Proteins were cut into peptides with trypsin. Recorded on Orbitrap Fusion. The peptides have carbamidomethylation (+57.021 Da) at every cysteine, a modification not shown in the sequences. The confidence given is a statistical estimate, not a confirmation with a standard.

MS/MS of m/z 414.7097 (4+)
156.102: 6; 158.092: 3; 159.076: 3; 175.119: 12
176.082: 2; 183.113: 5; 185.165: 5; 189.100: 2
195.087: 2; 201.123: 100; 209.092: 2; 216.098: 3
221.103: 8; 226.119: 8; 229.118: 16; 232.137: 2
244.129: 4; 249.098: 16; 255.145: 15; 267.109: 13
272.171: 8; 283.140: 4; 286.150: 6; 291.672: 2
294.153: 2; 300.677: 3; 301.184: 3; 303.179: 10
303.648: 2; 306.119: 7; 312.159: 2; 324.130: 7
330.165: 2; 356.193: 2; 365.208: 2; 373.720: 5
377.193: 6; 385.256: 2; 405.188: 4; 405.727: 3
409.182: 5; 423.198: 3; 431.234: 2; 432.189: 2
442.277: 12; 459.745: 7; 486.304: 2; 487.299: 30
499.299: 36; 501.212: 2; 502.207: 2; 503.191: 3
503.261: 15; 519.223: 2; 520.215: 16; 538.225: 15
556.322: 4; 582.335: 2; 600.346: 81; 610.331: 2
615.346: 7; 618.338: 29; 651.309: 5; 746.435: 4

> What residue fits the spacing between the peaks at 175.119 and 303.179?
Between the peaks lies a gap of 128.060, matching glutamine (Q), for which the residue mass is 128.059.

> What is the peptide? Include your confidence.
EHGVDLSGDKMALQR, 0.99

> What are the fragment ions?
158.09	y1-NH3
175.12	y1
249.10	b2-H2O
267.11	b2
286.15	y2-NH3
303.18	y2
306.12	b3-H2O
324.13	b3
365.21	y6-NH3²⁺
373.72	y6²⁺
405.19	b4-H2O
409.18	internal HGVD
423.20	b4
431.23	y7²⁺
432.19	internal GDKM
459.75	y8²⁺
487.30	y4
503.26	y9²⁺
520.22	b5-H2O
538.23	b5
618.34	y5
651.31	b6
746.44	y6
Likely interfering peptide: DITGGLPR/2 at m/z 414.73, with b2 229.12, y2 272.17, b3 330.17, y3 385.26, y4 442.28, y5 499.30, y6 600.35